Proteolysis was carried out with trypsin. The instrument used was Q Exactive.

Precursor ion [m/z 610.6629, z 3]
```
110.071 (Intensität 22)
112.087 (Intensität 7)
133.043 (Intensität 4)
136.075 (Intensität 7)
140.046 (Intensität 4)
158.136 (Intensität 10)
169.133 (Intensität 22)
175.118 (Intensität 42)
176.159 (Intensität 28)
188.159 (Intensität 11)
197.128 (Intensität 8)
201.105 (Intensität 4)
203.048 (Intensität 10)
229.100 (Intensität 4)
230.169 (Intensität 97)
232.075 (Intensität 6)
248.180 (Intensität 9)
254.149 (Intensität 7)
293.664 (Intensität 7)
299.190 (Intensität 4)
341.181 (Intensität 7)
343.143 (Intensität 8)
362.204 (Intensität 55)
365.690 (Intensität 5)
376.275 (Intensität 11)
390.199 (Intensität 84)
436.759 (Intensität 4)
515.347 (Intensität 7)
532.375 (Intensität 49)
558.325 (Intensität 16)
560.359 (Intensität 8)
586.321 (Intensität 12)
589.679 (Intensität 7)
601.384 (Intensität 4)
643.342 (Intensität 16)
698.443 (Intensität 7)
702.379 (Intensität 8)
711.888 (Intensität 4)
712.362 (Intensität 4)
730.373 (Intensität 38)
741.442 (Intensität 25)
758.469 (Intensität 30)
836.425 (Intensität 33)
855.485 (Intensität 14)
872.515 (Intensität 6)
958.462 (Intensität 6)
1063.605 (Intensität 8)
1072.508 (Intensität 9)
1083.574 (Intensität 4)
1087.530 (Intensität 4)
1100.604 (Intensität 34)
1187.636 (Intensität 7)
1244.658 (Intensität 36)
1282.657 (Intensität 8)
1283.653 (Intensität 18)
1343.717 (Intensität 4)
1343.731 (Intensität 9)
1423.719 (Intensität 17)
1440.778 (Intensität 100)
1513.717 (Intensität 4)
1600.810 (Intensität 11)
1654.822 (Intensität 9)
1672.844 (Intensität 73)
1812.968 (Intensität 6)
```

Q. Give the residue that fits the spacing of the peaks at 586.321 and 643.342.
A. A gap of 57.021 fits glycine (G), residue mass 57.021.

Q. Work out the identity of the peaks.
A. [(112.087, "imm R-NH3"), (133.043, "imm C(cam)"), (169.133, "internal-PV-CO"), (175.118, "y1"), (197.128, "internal-PV"), (201.105, "internal-PM-CO"), (229.100, "internal-PM"), (230.169, "cleaved tag"), (254.149, "internal-PVG"), (341.181, "internal-PVGS"), (343.143, "internal-PMN"), (362.204, "a1"), (390.199, "b1"), (436.759, "y5^2+"), (515.347, "y2-NH3"), (532.375, "y2"), (558.325, "a3"), (586.321, "b3"), (643.342, "b4"), (702.379, "a5"), (711.888, "y11-H2O^2+"), (712.362, "b5-H2O"), (730.373, "b5"), (741.442, "y4-NH3"), (758.469, "y4"), (855.485, "y5-NH3"), (872.515, "y5"), (958.462, "b7"), (1072.508, "b8"), (1083.574, "y7-NH3"), (1100.604, "y7"), (1187.636, "y8"), (1244.658, "y9"), (1343.731, "y10"), (1440.778, "y11")]

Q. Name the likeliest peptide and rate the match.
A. [+229.1629]-C[+57.0215]PVGSPMNPEK[+229.1629]R
Assignment confidence: 99%

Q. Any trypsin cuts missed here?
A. 1, C-terminal to K11.

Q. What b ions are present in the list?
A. b1, b3, b4, b5, b7 and b8.